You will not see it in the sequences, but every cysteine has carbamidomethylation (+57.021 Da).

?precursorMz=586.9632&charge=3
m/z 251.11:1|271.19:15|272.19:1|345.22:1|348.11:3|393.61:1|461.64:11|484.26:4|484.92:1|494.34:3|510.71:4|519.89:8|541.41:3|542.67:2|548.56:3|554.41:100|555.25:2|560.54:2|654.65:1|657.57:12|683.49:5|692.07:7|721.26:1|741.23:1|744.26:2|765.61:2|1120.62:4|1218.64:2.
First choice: MFS(+79.97)FKAPTIDIRPR (secure)
Modified residues: phosphorylation on S3; Calculated monoisotopic mass: 1757.8688 Da; Error: -0.6 ppm; Measured neutral mass: 1757.868 Da; Order taken from the database: M1-F2, S3-K5, P7-D10, I11-R14
Peak assignments:
554.41,precursor-H3PO4+++
271.19,y4++
657.57,y11++ or b11-H2O++
461.64,y12-H3PO4+++
519.89,y9++
692.07,y12-H3PO4++
484.26,y8++
1120.62,b10-H3PO4
494.34,y12+++
541.41,y4
765.61,y13-H3PO4++
1218.64,b10

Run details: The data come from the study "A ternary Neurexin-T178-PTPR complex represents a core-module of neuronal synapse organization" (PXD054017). Species listed for the study: Mus musculus and Rattus norvegicus. The sample: material: brain membrane fraction; genotype: HA-NLGN1 knock-in; treatment: affinity purification with anti-HA-NLGN1; method: Orbitrap Elite, CID top10. Digestion: trypsin. Fragment tolerance: 0.5 m/z.